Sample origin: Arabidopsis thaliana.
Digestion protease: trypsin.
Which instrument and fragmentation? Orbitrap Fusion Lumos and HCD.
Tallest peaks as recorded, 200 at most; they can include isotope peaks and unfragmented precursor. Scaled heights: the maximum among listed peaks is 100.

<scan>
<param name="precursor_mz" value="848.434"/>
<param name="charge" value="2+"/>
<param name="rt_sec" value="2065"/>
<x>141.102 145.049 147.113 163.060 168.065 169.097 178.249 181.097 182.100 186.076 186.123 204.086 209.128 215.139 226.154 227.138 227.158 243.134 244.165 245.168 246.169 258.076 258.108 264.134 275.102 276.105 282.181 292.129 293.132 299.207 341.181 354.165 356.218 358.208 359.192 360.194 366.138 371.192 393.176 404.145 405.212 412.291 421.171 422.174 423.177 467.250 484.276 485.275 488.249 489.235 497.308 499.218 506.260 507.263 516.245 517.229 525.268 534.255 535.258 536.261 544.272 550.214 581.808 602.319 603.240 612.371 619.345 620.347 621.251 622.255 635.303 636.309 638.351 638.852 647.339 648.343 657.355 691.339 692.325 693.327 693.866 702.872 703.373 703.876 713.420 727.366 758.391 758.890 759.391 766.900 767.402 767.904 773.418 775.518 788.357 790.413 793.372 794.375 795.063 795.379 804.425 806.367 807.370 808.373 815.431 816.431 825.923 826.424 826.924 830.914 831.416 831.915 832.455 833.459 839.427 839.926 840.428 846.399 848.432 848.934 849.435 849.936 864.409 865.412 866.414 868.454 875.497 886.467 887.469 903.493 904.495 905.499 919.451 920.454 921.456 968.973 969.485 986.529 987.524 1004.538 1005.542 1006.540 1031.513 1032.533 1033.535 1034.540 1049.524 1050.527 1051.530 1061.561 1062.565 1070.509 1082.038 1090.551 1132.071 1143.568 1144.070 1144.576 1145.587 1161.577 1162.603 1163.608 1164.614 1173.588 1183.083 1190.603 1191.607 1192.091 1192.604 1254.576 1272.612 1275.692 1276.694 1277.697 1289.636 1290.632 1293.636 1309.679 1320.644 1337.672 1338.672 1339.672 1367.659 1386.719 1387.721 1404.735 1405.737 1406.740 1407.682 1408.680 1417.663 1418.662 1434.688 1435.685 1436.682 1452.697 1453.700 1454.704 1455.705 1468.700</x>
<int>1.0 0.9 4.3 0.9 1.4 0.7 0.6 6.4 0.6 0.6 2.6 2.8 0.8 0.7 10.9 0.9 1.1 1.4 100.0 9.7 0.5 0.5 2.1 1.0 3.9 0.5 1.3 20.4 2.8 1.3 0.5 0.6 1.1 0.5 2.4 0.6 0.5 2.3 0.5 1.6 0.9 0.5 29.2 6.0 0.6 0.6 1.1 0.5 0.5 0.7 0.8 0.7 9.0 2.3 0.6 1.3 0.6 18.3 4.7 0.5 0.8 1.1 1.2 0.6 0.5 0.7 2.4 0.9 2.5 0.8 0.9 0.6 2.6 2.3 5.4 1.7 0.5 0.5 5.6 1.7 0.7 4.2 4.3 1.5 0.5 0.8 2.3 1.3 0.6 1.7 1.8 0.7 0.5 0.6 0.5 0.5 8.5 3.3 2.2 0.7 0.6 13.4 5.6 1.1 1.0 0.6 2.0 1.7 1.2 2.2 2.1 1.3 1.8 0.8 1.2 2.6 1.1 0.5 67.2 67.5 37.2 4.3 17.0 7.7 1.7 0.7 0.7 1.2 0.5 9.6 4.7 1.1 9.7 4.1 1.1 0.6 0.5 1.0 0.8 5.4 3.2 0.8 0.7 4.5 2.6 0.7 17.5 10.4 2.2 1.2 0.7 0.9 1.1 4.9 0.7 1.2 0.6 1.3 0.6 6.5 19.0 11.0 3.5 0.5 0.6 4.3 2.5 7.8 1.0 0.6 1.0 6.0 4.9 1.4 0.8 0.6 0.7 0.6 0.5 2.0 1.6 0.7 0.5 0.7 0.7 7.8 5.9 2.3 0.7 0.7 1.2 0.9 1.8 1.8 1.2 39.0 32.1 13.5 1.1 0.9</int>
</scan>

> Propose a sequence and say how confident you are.
YQEIIK[+57.0215]ATGEFDPK - fairly confident

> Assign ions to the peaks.
147.113 (y1), 215.139 (internal-EI-CO), 226.154 (y2-H2O), 227.138 (y2-NH3), 227.158 (y2-H2O iso1), 243.134 (internal-EI), 244.165 (y2), 245.168 (y2 iso1), 246.169 (y2 iso2), 258.108 (internal-QE), 264.134 (a2), 275.102 (b2-NH3), 276.105 (b2-NH3 iso1), 292.129 (b2), 293.132 (b2 iso1), 299.207 (internal-IK[+57.0215]), 341.181 (y3-H2O), 356.218 (internal-EII), 358.208 (internal-K[+57.0215]AT), 359.192 (y3), 360.194 (y3 iso1), 371.192 (internal-QEI), 393.176 (a3), 404.145 (b3-NH3), 412.291 (internal-IIK[+57.0215]), 421.171 (b3), 422.174 (b3 iso1), 423.177 (b3 iso2), 484.276 (internal-QEII), 485.275 (internal-QEII iso1), 488.249 (y4-H2O), 489.235 (y4-NH3), 506.260 (y4), 507.263 (y4 iso1), 516.245 (b4-H2O), 517.229 (b4-NH3), 525.268 (y9²⁺), 534.255 (b4), 535.258 (b4 iso1), 536.261 (b4 iso2), 581.808 (y10²⁺), 619.345 (a5), 620.347 (a5 iso1), 635.303 (y5), 636.309 (y5 iso1), 638.351 (y11²⁺), 638.852 (y11²⁺ iso1), 647.339 (b5), 648.343 (b5 iso1), 692.325 (y6), 693.327 (y6 iso1), 693.866 (y12-H2O²⁺), 702.872 (y12²⁺), 703.373 (y12²⁺ iso1), 703.876 (y12²⁺ iso2), 758.391 (y13-NH3²⁺), 758.890 (y13-NH3²⁺ iso1), 759.391 (y13-NH3²⁺ iso2), 766.900 (y13²⁺), 767.402 (y13²⁺ iso1), 767.904 (y13²⁺ iso2), 793.372 (y7), 794.375 (y7 iso1), 795.379 (y7 iso2), 815.431 (b6-NH3), 816.431 (b6-NH3 iso1), 832.455 (b6), 833.459 (b6 iso1), 839.427 (parent-H2O²⁺), 839.926 (parent-NH3²⁺), 840.428 (parent-NH3²⁺ iso1), 846.399 (y8-H2O), 848.432 (parent²⁺), 848.934 (parent²⁺ iso1), 849.435 (parent²⁺ iso2), 849.936 (parent²⁺ iso3), 864.409 (y8), 865.412 (y8 iso1), 866.414 (y8 iso2), 875.497 (a7), 886.467 (b7-NH3), 887.469 (b7-NH3 iso1), 903.493 (b7), 904.495 (b7 iso1), 905.499 (b7 iso2), 986.529 (b8-H2O), 987.524 (b8-H2O iso1), 1004.538 (b8), 1005.542 (b8 iso1), 1006.540 (b8 iso2), 1031.513 (y9-H2O), 1049.524 (y9), 1050.527 (y9 iso1), 1051.530 (y9 iso2), 1061.561 (b9), 1062.565 (b9 iso1), 1162.603 (y10), 1163.608 (y10 iso1), 1164.614 (y10 iso2), 1173.588 (b10-NH3), 1190.603 (b10), 1191.607 (b10 iso1), 1192.604 (b10 iso2), 1275.692 (y11), 1276.694 (y11 iso1), 1277.697 (y11 iso2), 1309.679 (a11), 1320.644 (b11-NH3), 1337.672 (b11), 1338.672 (b11 iso1), 1339.672 (b11 iso2), 1386.719 (y12-H2O), 1387.721 (y12-NH3), 1404.735 (y12), 1405.737 (y12 iso1), 1406.740 (y12 iso2), 1434.688 (b12-H2O), 1435.685 (b12-H2O iso1), 1436.682 (b12-H2O iso2), 1452.697 (b12), 1453.700 (b12 iso1), 1454.704 (b12 iso2), 1455.705 (b12 iso3)

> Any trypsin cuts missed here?
Count: 0.

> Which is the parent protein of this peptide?
MDIS1-interacting receptor like kinase 2 (MIK2, Q8VZG8), residues 765 to 778 (shared; other genes: 4).

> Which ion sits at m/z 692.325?
What appears at m/z 692.325 is y6, namely the last 6 residues (GEFDPK), charge 1+.

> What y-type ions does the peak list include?
y1, y2, y3, y4, y5, y6, y7, y8, y9, y10, y11, y12 and y13.